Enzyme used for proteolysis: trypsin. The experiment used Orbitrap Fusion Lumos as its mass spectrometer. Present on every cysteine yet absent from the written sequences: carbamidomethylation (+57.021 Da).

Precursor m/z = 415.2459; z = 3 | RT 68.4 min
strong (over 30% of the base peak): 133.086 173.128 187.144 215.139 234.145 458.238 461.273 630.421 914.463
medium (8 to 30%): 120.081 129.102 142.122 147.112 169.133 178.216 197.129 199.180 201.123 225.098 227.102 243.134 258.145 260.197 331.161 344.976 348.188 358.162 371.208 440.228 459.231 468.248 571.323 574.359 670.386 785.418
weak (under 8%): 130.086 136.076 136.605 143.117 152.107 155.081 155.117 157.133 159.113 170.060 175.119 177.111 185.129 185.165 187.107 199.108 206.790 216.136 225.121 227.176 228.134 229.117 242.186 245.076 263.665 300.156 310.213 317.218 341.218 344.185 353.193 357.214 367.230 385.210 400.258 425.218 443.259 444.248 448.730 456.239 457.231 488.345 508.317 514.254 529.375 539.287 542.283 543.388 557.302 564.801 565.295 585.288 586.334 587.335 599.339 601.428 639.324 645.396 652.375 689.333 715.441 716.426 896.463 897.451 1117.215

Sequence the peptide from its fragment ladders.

The precursor's neutral mass is 1242.716 Da, given m/z 415.2459 and charge 3+.

Reading from the C-terminal end, the y series starts at water plus a proton (19.018):
y1 147.112: +128.094 = K
y2 234.145: +87.033 = S
y3 348.188: +114.043 = N
y4 461.273: +113.085 = L/I
y5 574.359: +113.086 = L/I
y6 645.396: +71.037 = A
Subtracting the last y ion from MH+: 598.33 = unidentified residues

From the N-terminus, the b series, with one proton (1.007) as its origin:
b2 242.186: +241.179 = possibly K + L/I
b3 357.214: +115.028 = D
b5 599.339: +242.125 = possibly E + L/I, or K + N
b6 670.386: +71.047 = A

So far the sequence reads [gap 241.179]D[gap 242.125]ALLNSK, with masses in place of the unread parts. L = Leu or Ile.

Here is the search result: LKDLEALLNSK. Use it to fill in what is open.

- LK: calculated 241.179, observed 241.179
- LE: calculated 242.127, observed 242.125
The whole peptide comes to 1242.718 Da, against 1242.716 measured.

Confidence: 0.99
What each peak is:
  129.102 y1-H2O+
  130.086 y1-NH3+
  147.112 y1+
  216.136 y2-H2O+
  234.145 y2+
  242.186 b2+
  331.161 y3-NH3+
  348.188 y3+
  357.214 b3+
  443.259 y4-H2O+
  444.248 y4-NH3+
  461.273 y4+
  574.359 y5+
  599.339 b5+
  645.396 y6+
  652.375 b6-H2O+
  670.386 b6+
Probable co-eluting peptide: ITLEDVISHSK/3 at m/z 414.56, with b2+ 215.139, y4+ 458.238, y5+ 571.323, y7+ 785.418, y8+ 914.463